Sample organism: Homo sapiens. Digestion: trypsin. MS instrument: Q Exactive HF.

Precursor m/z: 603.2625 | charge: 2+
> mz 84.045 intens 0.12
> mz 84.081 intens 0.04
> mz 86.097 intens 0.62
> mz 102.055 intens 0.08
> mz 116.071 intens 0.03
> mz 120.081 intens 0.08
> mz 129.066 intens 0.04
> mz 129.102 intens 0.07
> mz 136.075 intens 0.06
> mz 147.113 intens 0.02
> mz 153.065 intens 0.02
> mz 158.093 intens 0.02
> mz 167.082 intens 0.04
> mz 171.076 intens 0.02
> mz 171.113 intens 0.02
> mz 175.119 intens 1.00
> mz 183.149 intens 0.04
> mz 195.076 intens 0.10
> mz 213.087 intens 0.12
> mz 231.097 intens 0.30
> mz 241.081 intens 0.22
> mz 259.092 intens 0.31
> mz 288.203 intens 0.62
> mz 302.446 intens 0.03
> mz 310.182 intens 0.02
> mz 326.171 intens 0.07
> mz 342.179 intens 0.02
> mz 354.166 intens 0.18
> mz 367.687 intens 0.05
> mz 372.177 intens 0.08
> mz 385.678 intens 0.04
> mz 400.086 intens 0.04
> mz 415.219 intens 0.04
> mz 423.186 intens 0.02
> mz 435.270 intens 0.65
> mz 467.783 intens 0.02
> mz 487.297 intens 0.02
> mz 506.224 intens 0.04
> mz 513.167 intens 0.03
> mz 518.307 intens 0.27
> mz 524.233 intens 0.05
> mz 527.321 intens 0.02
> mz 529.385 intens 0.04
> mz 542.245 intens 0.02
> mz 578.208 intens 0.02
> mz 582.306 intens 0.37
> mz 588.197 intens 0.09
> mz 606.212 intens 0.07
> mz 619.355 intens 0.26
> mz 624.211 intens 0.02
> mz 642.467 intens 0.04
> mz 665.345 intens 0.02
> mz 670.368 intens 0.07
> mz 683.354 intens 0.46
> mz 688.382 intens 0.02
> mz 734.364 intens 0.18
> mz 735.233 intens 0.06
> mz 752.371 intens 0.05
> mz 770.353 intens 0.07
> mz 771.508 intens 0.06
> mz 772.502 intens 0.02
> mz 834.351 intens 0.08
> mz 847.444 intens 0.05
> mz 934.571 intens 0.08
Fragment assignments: 175.119 = y1 | 288.203 = y2 | 435.270 = y3 | 582.306 = y4 | 683.354 = y5 | 342.179 = y5^2+ | 834.351 = y6 | 259.092 = b2 | 372.177 = b3 | 624.211 = b5 | 158.093 = y1-NH3 | 518.307 = y4-CH4SO | 619.355 = y5-CH4SO | 665.345 = y5-H2O | 310.182 = y5-CH4SO^2+ | 770.353 = y6-CH4SO | 241.081 = b2-H2O | 354.166 = b3-H2O | 606.212 = b5-H2O | 102.055 = a1 | 231.097 = a2 | 400.086 = internal-C[Trioxidation]TM[Oxidation] | 513.167 = internal-LC[Trioxidation]TM[Oxidation] | 84.045 = Imm-E-H2O | 86.097 = Imm-L/I | 120.081 = Imm-F
Best candidate: EELC[Trioxidation]TM[Oxidation]FIR [0.90]
Molecular formula: C49H80N12O19S2
Share of listed intensity explained: 77%
Bonds covered: 7 of 8
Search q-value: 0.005
Protein match: Apolipoprotein B-100 (APOB, P04114)
Residues: 4214-4222
Protein's organism: Homo sapiens
Observed mass: 1204.510 Da